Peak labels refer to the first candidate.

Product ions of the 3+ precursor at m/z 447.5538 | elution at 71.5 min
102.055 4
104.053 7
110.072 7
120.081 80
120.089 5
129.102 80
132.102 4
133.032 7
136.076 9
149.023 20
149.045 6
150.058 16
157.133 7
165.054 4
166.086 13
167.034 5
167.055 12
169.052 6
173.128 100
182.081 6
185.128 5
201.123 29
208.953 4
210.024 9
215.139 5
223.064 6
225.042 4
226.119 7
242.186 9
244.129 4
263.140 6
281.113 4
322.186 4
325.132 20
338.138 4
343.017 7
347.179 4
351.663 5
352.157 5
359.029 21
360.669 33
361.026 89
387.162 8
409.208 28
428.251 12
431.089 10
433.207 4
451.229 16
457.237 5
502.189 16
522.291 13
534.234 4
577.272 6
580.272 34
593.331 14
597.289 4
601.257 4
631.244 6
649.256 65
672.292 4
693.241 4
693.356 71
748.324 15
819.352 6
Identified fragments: Imm-F 120.081, y1+ 166.086, y2+ 281.113, b5++ 325.132, internal DRD 387.162, y3+ 409.208, internal ALKN(deam) 428.251, internal DRDD 502.189, y4+ 522.291, b4+ 534.234, y5+ 593.331, y10++ 597.289, b5-H2O+ 631.244, b5+ 649.256, b6+ 748.324, b7+ 819.352
Putative peptide: FDRDDVALKN(deam)F (confident, 99%)
Elemental formula: C60H89N15O20
Mass error: -0.9 ppm
Intensity explained: 30%
Cleavages seen: 8 of 10

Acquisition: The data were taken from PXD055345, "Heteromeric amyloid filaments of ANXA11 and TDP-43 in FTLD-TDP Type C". The sample originates from Homo sapiens. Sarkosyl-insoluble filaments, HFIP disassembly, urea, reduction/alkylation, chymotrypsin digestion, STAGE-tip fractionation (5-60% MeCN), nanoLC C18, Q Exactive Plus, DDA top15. Conditions of this sample: material: prefrontal cortex, sarkosyl-insoluble filament extract; clinical group: FTLD-TDP type C; extract: sarkosyl-insoluble, chymotrypsin digest; fraction: 1. Proteolysis was carried out with chymotrypsin. Recorded with HCD fragmentation (instrument: Q Exactive Plus).